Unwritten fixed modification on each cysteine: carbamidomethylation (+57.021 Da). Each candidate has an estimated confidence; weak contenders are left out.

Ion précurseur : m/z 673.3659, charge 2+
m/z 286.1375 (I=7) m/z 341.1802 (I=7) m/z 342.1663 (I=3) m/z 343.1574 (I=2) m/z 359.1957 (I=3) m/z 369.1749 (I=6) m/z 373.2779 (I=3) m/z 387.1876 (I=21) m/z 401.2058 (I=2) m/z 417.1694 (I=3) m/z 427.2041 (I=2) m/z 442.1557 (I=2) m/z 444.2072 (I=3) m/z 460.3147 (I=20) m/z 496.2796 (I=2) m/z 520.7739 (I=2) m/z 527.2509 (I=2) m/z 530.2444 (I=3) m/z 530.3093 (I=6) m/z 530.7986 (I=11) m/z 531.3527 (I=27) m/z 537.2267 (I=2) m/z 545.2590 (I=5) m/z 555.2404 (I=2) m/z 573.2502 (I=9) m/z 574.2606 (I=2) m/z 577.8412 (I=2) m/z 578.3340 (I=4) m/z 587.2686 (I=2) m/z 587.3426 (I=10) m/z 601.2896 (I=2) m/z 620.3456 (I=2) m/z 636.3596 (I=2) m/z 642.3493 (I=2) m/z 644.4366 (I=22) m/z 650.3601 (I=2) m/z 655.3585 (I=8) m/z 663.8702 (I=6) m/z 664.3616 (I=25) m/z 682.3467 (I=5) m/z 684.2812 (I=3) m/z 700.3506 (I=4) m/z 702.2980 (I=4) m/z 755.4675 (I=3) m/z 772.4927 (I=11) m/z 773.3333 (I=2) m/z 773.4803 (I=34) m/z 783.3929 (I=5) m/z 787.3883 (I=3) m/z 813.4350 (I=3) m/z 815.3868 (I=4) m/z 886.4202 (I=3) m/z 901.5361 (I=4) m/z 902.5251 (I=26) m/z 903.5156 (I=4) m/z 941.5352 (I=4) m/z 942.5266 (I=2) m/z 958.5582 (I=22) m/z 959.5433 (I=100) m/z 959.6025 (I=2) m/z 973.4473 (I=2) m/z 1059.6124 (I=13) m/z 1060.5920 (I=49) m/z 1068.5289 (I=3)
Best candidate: GDLTGEQ[Deamidated]LASLIK, 99%
Molecular formula: C58H100N14O22 | Calculated mass: 1344.7137 Da | Bonds covered: 9 of 12 | Organism: Pichia kudriavzevii
Fragment ions: 373.2779: y3 +LIK | 460.3147: y4 +S | 531.3527: y5 +A | 644.4366: y6 +L | 773.4803: y7 +Q[Deamidated] | 902.5251: y8 +E | 959.5433: y9 +G | 1060.5920: y10 +T | 530.7986: y10++ | 587.3426: y11++ +L | 286.1375: b3 +GDL | 387.1876: b4 +T | 444.2072: b5 +G | 573.2502: b6 +E | 702.2980: b7 +Q[Deamidated] | 815.3868: b8 +L | 886.4202: b9 +A | 973.4473: b10 +S | 755.4675: y7-H2O | 941.5352: y9-H2O | 942.5266: y9-NH3 | 578.3340: y11-H2O++ | 369.1749: b4-H2O | 555.2404: b6-H2O | 684.2812: b7-H2O | 1068.5289: b11-H2O | 359.1957: a4 | 545.2590: a6 | 787.3883: a8 | 664.3616: precursor-H2O++ | 401.2058: int(LTGE)

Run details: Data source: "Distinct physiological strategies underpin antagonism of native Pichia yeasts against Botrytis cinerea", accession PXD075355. Species listed for the study: Pichia kudriavzevii and Pichia kluyveri. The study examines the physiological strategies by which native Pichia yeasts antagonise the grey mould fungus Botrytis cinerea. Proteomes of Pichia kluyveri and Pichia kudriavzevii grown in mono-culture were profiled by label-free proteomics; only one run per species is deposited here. The sample: material: cells from culture; treatment: mono-culture. Protease used: trypsin. The mass spectrometer used for acquisition was timsTOF Pro.